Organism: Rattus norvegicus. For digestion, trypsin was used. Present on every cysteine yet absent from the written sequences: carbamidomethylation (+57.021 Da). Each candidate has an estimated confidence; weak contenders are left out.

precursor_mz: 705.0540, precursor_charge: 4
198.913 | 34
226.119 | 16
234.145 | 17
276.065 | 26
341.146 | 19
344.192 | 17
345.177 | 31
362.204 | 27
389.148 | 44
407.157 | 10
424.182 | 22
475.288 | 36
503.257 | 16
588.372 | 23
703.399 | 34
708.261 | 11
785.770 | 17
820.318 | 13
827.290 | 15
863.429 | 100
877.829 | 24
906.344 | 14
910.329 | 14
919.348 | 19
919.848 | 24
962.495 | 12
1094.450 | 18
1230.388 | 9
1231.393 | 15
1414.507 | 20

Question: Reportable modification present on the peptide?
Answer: No, none to report.

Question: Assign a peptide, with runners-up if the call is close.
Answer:
1) AICCSDHLHCCPQDTVCDLIQSK, probability 99%

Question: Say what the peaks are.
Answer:
234.15  y2
362.20  y3
475.29  y4
588.37  y5
703.40  y6
863.43  y7
962.50  y8
1094.45  b9
1414.51  b11
820.32  b13 2+
877.83  b14 2+
344.19  y3-H2O
345.18  y3-NH3
919.35  b15-H2O 2+
919.85  b15-NH3 2+
226.12  internal PQ
276.07  internal CD
341.15  internal PQD
389.15  internal CDL

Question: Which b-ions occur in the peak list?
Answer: b9, b11, b13 and b14.

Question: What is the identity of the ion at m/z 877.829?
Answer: Assignment for m/z 877.829: b14 2+, i.e. the first 14 residues (AICCSDHLHCCPQD), charge 2+.

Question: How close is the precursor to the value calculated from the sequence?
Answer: m/z calculated: 705.0525. Resulting error: +2.1 ppm.

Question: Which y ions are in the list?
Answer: y2, y3, y4, y5, y6, y7 and y8.